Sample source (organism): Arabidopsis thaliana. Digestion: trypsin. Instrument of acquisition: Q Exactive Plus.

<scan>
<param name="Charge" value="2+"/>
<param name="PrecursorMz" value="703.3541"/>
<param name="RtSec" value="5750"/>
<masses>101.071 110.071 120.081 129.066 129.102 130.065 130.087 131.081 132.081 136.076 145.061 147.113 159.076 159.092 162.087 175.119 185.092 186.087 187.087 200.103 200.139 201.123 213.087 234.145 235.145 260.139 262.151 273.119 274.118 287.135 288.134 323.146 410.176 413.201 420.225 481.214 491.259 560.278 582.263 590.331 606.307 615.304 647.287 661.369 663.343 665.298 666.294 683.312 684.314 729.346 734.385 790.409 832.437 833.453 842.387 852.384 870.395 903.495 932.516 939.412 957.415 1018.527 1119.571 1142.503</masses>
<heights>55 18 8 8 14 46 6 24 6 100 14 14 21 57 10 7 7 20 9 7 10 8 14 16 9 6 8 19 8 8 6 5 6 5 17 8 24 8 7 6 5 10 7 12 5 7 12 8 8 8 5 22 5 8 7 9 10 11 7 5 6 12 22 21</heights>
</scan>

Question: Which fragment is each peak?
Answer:
101.071: immonium Q
129.102: y_1-H2O+
130.087: y_1-NH3+
131.081: a_2+
147.113: y_1+
159.076: b_2+
159.092: immonium W
234.145: y_2+
287.135: b_3+
420.225: y_3+
491.259: y_4+
590.331: y_5+
661.369: y_6+
790.409: y_7+
903.495: y_8+
1018.527: y_9+
1119.571: y_10+

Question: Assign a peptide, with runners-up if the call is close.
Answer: SAQTDIEAVAWSK 0.99

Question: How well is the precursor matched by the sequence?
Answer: Error +3.7 ppm vs. calculated m/z 703.3515.

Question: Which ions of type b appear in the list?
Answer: b2 and b3.

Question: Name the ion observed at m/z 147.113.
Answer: The peak at m/z 147.113 belongs to y_1+, i.e. the last residue (K), charge 1+.

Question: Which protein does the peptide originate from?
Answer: Phragmoplastin DRP1B (DRP1B, Q84XF3), residues 598 to 610 (other genes whose proteins hold it: 1).